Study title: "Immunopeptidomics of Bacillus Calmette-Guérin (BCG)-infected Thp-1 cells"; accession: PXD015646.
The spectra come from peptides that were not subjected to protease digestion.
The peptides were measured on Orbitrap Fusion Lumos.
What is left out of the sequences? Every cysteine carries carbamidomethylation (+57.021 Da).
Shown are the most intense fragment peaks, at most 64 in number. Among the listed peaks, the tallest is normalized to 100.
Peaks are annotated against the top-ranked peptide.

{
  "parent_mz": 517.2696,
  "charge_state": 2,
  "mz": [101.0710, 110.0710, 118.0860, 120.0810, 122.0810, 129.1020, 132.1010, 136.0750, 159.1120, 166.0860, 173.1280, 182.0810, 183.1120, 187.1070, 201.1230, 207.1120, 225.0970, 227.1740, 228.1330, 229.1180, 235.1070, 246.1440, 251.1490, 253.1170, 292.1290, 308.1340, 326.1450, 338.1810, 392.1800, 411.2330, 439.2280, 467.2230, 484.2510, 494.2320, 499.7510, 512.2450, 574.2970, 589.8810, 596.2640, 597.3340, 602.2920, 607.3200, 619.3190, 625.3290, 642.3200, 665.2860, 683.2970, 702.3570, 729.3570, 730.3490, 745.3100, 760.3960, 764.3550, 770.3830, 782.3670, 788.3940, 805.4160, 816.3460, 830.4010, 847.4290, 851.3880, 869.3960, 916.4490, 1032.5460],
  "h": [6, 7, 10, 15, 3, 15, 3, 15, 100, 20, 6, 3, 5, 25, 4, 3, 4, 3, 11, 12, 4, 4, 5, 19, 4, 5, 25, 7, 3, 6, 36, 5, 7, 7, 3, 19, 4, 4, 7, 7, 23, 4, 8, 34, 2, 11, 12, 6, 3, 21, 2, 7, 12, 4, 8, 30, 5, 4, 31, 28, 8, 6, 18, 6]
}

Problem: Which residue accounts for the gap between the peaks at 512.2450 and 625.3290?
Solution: Observed difference: 113.0840. Matching residue: leucine or isoleucine (L/I). Residue mass: 113.0841.

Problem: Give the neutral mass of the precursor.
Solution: 1032.525 Da, the result of (m/z minus 1.00728) times 2.

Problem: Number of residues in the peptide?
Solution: The peptide is 9 residues long.

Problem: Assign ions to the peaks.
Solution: y(1) +V at 118.09 | y(2) +Q at 246.14 | y(7) at 847.43 | b(2) +SV at 187.11 | b(5) +TSH at 512.25 | b(6) +I at 625.33 | b(7) +Y at 788.39 | b(8) +Q at 916.45 | y(2)-H2O at 228.13 | y(2)-NH3 at 229.12 | y(3)-NH3 at 392.18 | y(5)-NH3 at 642.32 | y(6)-NH3 at 729.36 | y(7)-NH3 at 830.40 | b(5)-H2O at 494.23 | b(6)-H2O at 607.32 | b(7)-H2O at 770.38 | a(2) at 159.11 | a(5) at 484.25 | a(6) at 597.33 | a(7) at 760.40 | int(VT-CO) at 173.13 | int(VT-H2O) at 183.11 | int(VT) at 201.12 | int(SH) at 225.10 | int(HI) at 251.15 | int(YQ) at 292.13 | int(TSH-H2O) at 308.13 | int(TSH) at 326.15 | int(SHI) at 338.18 | int(TSHI) at 439.23 | Imm-Q at 101.07 | Imm-H at 110.07 | Imm-Y at 136.08

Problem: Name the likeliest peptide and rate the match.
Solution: SVTSHIYQV
Conf.: near certain, 99%

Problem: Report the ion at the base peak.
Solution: It is a(2) at m/z 159.1120: the first 2 residues (SV), charge 1+, minus CO.

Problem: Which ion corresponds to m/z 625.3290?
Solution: It is b(6) at m/z 625.3290: the first 6 residues (SVTSHI), charge 1+.

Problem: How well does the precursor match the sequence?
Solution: The mass error is +0.6 ppm, as the calculated m/z is 517.2693.